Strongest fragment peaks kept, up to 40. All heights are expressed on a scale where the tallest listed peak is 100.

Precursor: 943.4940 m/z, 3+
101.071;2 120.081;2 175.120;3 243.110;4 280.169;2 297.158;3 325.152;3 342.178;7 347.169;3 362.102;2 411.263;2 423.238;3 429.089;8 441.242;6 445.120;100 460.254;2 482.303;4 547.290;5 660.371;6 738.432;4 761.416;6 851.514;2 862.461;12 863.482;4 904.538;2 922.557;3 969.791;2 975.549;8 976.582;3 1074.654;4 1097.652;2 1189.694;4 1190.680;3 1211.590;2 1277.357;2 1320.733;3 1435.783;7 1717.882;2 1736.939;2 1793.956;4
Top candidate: QNVVPTVLALGSDVDMDVLTTLSLGDR - very likely
Chemical formula: C121H206N32O43S; Monoisotopic mass: 2827.4637 Da; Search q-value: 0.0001; Taxon: Homo sapiens
Explained peaks:
862.461 → y8
975.549 → y9
342.178 → b3
660.371 → y6
761.416 → y7
441.242 → b4
547.290 → y5
243.110 → b2
482.303 → int PTVLA
325.152 → b3-NH3
175.120 → y1
347.169 → y3
423.238 → b4-H2O
460.254 → y4
362.102 → int DMD
411.263 → int PTVL
851.514 → b8
101.071 → a1
904.538 → b9-H2O

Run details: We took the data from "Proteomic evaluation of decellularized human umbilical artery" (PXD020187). Taxonomy: Homo sapiens. Conditions of this sample: material: umbilical artery; treatment: native (not decellularized). Proteolysis: trypsin. Acquisition: HCD on LTQ.